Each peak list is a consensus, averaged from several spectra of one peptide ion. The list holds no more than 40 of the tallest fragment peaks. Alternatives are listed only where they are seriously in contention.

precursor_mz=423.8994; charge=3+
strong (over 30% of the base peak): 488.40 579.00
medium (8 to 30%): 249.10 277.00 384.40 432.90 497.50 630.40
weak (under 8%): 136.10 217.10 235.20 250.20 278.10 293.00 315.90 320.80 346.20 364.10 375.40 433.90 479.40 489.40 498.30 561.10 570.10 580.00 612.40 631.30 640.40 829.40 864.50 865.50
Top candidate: LYEPHPTTAIK
Conf.: secure, 99%
Modifications: none
Calculated mass: 1268.6765 Da
Matched intensity: 89%
Cleavages seen: 5 of 10
Protein match: Multifunctional protein ura1 (ura1, Q09794)
Residues the ladder does not order: P6-K11
Fragment annotation: 136.10 immonium Y; 249.10 a(2); 277.00 b(2); 315.90 y(6)++; 375.40 y(7)-H2O++; 384.40 y(7)++; 432.90 y(8)++; 488.40 y(9)-H2O++; 497.50 y(9)++; 579.00 y(10)++; 630.40 y(6); 631.30 y(6) 13C; 640.40 b(5); 864.50 y(8); 865.50 y(8) 13C

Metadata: Sample organism: Schizosaccharomyces pombe. Frag. method: CID. MS2 resolution: low (0.5 m/z tolerance).